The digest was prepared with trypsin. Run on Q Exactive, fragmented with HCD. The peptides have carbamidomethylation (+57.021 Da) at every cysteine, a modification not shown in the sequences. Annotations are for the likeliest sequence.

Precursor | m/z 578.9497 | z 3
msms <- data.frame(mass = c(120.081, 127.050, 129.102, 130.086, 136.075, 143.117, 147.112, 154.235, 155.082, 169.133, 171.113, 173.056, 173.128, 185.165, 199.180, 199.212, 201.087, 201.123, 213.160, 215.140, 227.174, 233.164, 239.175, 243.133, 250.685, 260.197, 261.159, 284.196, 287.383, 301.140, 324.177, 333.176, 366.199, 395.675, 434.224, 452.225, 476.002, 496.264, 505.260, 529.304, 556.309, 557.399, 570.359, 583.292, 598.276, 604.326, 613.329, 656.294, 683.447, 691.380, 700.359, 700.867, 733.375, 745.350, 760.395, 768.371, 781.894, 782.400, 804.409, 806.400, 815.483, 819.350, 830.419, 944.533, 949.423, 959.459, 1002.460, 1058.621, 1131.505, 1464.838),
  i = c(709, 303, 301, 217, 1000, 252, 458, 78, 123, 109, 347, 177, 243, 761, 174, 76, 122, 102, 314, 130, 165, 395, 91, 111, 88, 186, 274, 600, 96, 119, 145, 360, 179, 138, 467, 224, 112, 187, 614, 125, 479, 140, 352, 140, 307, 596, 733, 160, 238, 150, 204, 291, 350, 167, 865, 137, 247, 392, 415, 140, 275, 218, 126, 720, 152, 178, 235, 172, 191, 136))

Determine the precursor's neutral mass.
The value is 1733.827 Da, the product of (m/z − 1.00728) and 3.

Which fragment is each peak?
| m/z | ion |
|---|---|
| 147.112 | y1 |
| 333.176 | y3 |
| 434.224 | y4 |
| 505.260 | y5 |
| 604.326 | y6 |
| 733.375 | y7 |
| 804.409 | y8 |
| 700.359 | y12(2+) |
| 781.894 | y13(2+) |
| 173.056 | b2 |
| 1002.460 | b8 |
| 1131.505 | b9 |
| 129.102 | y1-H2O |
| 130.086 | y1-NH3 |
| 136.075 | Y immonium |
| 782.400 | y13(2+) 13C |

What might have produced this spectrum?
1. GDYYRYLAEVATGEK - near certain, 99%